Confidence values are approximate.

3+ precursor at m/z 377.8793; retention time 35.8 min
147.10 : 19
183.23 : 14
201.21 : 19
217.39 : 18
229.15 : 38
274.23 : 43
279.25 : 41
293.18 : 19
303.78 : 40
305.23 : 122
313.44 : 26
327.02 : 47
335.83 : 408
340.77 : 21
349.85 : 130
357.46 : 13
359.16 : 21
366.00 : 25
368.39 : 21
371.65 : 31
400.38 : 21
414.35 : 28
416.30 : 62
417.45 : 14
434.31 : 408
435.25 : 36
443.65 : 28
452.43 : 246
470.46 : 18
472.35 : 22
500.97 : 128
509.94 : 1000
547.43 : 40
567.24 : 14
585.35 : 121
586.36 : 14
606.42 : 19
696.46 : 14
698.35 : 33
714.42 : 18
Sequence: IDKDLLESAK
How sure: 99%
Monoisotopic mass: 1130.6183 Da; Precursor mass error: -2.0 ppm; Explained intensity: 74%; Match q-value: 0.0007; Order not shown by the fragments: K3-D4, S8-K10
Ions assigned:
  229.15 b2
  274.23 y5^2+
  305.23 y3
  340.77 b6-H2O^2+
  349.85 b6^2+
  414.35 b7^2+
  416.30 y4-H2O
  417.45 y4-H2O M+1
  434.31 y4
  435.25 y4 M+1
  452.43 y8^2+
  472.35 b4
  500.97 y9-H2O^2+
  509.94 y9^2+
  547.43 y5
  585.35 b5
  586.36 b5 M+1
  698.35 b6

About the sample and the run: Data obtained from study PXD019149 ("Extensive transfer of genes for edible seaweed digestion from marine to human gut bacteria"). The sample is from Bacteroides thetaiotaomicron. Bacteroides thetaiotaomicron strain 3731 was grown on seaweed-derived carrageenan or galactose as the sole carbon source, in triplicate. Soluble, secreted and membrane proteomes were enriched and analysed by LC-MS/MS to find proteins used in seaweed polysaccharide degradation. Protein digestion was performed with trypsin. Recorded with CID fragmentation (instrument: LTQ Orbitrap Classic). The fragment scans are low resolution (about ±0.5 m/z).